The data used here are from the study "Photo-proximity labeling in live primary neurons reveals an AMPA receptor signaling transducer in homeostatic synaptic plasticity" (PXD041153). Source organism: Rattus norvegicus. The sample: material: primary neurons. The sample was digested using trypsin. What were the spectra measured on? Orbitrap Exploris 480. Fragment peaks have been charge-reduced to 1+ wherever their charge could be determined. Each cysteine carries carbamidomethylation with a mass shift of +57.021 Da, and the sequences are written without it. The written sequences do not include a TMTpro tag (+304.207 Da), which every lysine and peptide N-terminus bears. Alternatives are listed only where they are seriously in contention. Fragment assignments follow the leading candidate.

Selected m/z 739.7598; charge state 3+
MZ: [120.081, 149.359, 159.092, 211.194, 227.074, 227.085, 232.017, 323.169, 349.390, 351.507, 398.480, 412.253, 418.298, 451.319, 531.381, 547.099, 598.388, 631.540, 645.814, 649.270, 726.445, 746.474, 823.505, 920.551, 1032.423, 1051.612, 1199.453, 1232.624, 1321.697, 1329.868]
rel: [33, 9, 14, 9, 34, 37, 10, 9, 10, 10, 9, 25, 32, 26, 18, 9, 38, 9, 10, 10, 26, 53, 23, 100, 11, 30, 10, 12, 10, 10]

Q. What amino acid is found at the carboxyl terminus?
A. Lysine, written K.

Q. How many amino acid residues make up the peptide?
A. 14 residues long.

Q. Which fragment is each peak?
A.
mz,ion
451.32,y1 +K
598.39,y2 +F
726.45,y3 +Q
823.51,y4 +P
412.25,y4++
920.55,y5 +P
418.30,b1 +I
531.38,b2 +L
746.47,b4 +TN
1051.61,b7 +FTG
323.17,int PPQ
120.08,F immonium

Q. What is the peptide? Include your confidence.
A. ILTNFTGVM(+15.99)PPQFK
Posterior probability: 0.99